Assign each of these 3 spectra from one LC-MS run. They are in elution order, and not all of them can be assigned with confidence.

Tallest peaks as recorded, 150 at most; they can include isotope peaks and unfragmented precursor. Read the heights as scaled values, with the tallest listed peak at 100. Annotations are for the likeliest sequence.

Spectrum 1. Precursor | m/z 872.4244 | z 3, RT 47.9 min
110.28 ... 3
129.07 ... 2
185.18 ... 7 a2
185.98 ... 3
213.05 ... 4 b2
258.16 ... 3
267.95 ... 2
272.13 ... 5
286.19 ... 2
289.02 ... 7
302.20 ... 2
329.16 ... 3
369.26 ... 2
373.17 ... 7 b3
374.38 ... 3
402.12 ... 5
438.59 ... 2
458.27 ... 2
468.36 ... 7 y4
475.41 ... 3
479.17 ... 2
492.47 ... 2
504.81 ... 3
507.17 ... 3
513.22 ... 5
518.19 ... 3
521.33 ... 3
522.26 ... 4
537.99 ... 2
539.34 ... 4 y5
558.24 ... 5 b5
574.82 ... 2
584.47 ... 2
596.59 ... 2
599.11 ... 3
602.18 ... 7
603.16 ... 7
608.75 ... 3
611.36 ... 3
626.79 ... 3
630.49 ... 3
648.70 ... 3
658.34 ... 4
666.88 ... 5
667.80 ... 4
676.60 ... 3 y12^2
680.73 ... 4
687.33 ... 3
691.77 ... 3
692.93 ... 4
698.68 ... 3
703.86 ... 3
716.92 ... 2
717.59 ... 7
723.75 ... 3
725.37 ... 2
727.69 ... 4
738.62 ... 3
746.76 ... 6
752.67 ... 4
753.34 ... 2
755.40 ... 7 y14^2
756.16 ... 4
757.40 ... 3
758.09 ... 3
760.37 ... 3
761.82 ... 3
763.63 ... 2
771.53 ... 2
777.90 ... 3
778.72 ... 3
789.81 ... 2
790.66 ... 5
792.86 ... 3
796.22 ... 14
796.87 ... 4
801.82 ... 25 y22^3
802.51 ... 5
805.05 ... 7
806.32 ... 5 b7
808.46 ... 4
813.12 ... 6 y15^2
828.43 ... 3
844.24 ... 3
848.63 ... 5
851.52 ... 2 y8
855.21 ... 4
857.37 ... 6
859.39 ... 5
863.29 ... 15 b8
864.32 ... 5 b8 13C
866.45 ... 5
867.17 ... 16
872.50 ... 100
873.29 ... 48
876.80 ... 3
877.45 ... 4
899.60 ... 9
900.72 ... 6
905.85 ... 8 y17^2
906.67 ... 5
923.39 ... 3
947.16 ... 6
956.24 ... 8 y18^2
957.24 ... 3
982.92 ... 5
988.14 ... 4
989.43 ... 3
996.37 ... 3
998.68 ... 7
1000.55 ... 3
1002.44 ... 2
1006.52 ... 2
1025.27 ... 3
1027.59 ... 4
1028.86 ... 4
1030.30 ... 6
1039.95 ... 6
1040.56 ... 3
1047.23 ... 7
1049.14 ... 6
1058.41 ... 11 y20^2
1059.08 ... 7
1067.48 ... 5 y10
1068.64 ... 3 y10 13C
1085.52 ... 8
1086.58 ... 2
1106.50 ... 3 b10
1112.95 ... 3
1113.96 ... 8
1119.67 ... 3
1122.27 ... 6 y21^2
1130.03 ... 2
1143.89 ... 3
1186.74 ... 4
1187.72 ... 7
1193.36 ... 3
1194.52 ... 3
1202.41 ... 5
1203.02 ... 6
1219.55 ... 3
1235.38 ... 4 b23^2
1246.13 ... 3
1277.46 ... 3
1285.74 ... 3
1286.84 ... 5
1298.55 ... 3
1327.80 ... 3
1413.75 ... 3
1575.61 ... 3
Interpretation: VIC[+57.0215]QGFTGKN[+0.9840]GTFHSEQAIAYGTK
Certainty: 0.99
Next best: none found
Observed mass: 2614.251 Da

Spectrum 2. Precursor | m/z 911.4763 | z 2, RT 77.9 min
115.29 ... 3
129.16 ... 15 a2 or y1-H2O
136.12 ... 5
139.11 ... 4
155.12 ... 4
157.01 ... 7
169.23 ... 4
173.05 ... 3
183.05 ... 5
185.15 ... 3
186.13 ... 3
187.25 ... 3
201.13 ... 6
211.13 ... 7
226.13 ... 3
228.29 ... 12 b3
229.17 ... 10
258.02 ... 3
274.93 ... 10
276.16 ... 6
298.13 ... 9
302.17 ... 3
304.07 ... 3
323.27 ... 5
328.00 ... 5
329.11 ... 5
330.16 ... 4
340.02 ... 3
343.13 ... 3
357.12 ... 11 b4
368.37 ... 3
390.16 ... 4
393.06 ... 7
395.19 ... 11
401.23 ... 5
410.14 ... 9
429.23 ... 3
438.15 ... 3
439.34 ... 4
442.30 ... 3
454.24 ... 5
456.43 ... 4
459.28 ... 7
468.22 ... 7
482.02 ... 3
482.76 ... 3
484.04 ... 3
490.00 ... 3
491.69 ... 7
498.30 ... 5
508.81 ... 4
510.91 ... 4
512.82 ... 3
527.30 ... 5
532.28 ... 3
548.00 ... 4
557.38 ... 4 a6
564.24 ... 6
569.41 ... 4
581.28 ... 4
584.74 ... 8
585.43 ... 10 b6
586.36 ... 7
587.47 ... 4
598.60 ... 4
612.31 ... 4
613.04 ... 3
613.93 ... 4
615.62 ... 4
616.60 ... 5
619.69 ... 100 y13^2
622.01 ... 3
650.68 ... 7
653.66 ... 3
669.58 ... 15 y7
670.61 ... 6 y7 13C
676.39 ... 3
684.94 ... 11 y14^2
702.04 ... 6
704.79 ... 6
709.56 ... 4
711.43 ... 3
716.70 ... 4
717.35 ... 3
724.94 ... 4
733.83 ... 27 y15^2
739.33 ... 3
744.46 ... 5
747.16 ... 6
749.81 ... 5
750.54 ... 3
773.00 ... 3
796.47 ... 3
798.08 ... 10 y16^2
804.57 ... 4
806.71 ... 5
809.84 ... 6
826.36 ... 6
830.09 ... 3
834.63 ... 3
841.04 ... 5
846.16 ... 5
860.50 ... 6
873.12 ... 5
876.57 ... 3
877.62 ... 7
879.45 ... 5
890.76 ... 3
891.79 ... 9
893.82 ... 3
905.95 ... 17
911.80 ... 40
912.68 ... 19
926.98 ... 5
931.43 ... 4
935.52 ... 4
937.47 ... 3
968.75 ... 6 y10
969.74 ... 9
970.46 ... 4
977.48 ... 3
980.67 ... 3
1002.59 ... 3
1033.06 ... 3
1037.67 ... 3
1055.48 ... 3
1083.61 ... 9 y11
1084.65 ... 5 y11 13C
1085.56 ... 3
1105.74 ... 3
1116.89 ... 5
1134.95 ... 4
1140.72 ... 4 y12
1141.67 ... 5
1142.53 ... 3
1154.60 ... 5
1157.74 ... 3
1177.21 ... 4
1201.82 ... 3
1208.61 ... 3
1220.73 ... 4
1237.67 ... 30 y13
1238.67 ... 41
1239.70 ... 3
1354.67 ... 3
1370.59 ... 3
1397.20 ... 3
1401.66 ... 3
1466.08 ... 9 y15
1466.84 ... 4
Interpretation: VGAEPMPGN[+0.9840]GELPILAAGK
Certainty: 0.90
Next best: none found
Observed mass: 1820.938 Da

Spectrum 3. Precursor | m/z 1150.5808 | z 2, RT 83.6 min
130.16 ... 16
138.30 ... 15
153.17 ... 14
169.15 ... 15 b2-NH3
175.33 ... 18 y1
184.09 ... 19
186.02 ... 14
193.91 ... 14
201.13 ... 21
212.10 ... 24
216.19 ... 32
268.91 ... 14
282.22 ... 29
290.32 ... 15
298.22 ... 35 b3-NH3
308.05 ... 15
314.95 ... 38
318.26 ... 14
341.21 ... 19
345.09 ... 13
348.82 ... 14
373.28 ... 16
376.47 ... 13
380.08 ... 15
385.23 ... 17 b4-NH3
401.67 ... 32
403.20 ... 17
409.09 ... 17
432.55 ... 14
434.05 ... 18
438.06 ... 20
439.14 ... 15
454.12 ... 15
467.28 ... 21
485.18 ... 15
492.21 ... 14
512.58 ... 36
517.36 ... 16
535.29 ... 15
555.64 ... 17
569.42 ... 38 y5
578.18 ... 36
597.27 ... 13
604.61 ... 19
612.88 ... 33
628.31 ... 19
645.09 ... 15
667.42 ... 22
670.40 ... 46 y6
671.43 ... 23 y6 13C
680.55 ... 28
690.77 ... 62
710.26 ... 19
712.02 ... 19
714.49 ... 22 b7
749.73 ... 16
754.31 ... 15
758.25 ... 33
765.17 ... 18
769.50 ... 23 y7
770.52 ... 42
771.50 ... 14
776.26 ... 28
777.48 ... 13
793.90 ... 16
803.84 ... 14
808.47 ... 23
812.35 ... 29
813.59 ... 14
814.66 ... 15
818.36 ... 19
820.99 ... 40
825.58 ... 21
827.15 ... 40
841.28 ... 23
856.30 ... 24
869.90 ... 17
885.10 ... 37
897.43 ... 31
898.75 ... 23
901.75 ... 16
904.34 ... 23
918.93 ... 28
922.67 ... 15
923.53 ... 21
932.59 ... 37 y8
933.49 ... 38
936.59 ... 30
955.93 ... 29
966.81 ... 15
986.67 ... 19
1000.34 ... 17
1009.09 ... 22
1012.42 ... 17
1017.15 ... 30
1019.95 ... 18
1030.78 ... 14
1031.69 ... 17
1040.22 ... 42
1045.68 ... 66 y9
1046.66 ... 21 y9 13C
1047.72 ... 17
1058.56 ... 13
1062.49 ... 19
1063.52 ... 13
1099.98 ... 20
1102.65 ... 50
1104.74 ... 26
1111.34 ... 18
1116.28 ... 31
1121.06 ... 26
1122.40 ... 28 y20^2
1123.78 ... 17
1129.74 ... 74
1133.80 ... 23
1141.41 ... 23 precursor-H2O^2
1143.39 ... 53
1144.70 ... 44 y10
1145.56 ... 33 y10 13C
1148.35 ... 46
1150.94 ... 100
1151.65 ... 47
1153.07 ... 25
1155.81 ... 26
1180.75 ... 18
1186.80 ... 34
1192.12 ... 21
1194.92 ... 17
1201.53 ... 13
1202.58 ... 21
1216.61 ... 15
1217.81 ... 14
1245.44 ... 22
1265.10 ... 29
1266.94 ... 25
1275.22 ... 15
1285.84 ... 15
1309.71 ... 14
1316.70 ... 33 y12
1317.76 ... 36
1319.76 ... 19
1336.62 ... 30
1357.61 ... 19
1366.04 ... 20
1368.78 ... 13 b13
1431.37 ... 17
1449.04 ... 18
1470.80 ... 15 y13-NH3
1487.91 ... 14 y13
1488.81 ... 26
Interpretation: GQESQALVK[+43.0058]DGVLYVTGSYSR
Certainty: 0.75
Next best: [+43.0058]-GQESQALVKDGVLYVTGSYSR (prob. 0.15)
These differ only in where the modification sits.
Observed mass: 2299.147 Da

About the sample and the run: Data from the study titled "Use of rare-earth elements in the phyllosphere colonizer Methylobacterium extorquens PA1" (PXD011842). The analysed material came from Methylorubrum extorquens PA1. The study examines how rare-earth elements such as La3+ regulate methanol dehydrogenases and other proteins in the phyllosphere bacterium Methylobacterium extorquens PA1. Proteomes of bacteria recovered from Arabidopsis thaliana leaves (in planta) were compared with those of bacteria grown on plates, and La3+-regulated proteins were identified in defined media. Sample details: strain: PA1; material: bacterial cells; setting: in planta (Arabidopsis thaliana phyllosphere). The digestion used trypsin. Recorded with HCD fragmentation (instrument: Orbitrap Fusion). MS2 resolution: low (0.5 m/z tolerance).